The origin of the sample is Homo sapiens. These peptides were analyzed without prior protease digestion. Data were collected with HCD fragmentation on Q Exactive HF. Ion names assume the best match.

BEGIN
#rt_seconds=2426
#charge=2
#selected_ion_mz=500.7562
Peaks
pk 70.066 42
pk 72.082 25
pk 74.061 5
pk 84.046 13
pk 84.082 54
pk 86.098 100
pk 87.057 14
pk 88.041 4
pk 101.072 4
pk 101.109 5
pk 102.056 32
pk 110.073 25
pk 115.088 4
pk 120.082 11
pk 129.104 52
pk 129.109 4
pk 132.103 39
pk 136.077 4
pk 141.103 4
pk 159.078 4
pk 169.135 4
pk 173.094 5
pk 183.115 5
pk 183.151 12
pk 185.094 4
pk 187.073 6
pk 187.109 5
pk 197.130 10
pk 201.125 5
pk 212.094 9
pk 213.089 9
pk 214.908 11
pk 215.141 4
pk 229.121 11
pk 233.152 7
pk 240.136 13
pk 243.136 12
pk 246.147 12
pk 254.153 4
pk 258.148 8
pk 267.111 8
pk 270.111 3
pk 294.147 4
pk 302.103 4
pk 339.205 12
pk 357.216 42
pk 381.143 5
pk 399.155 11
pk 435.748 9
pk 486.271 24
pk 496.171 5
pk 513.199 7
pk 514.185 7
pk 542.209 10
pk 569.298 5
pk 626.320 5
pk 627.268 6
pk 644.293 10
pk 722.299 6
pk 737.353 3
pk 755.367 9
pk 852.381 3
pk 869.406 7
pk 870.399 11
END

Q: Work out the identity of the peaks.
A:
m/z 86.10: imm. L/I
m/z 84.08: imm. K-NH3
m/z 70.07: imm. P
m/z 357.22: b3
m/z 132.10: y1
m/z 102.06: imm. E
m/z 72.08: imm. V
m/z 87.06: imm. N
m/z 84.05: imm. E-H2O
m/z 240.14: b2-H2O
m/z 246.15: y2
m/z 339.21: b3-H2O
m/z 229.12: y2-NH3
m/z 399.16: internal-PDGE
m/z 644.29: y6
m/z 197.13: internal-VP
m/z 755.37: b7
m/z 213.09: internal-PD
m/z 258.15: b2
m/z 513.20: internal-PDGEN
m/z 869.41: b8
m/z 187.07: internal-GE
m/z 627.27: y6-NH3
m/z 101.11: a1
m/z 626.32: b6
m/z 569.30: b5
m/z 169.14: internal-VP-CO
m/z 302.10: internal-DGE
m/z 88.04: imm. D
m/z 159.08: internal-GE-CO
m/z 185.09: internal-PD-CO
m/z 737.35: b7-H2O
m/z 852.38: b8-NH3
m/z 270.11: internal-PDG

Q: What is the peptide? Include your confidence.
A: KEVPDGENL (secure)

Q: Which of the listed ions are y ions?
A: y1, y2 and y6.